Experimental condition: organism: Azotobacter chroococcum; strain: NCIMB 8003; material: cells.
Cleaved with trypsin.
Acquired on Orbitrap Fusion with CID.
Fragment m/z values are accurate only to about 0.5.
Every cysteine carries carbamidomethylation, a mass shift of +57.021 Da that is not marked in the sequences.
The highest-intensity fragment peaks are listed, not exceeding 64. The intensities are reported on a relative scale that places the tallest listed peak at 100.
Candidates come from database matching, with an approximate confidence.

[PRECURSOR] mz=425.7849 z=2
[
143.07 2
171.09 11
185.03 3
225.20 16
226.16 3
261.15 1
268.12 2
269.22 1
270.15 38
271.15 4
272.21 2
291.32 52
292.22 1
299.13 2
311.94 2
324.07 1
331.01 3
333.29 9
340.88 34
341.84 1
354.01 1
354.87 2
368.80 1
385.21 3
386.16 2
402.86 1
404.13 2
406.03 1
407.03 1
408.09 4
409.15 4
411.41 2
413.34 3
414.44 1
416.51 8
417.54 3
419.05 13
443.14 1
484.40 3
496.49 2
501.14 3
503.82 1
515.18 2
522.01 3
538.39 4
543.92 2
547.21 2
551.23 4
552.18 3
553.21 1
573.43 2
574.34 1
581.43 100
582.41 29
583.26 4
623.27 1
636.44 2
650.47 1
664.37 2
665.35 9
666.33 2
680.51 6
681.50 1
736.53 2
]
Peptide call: VAVPVLPR
P(correct): 99%
Lower-ranked matches: n/a
PTMs: none | Molecular formula: C40H71N11O9 | Monoisotopic mass: 849.5436 Da | Share of listed intensity explained: 64% | Bonds covered: 4 of 7 | Precursor neutral mass: 849.555 Da
Interpreted peaks: 385.21 -> y3, 484.40 -> y4, 581.43 -> y5, 291.32 -> y5++, 680.51 -> y6, 340.88 -> y6++, 171.09 -> b2, 270.15 -> b3, 582.41 -> y5 M+1, 681.50 -> y6 M+1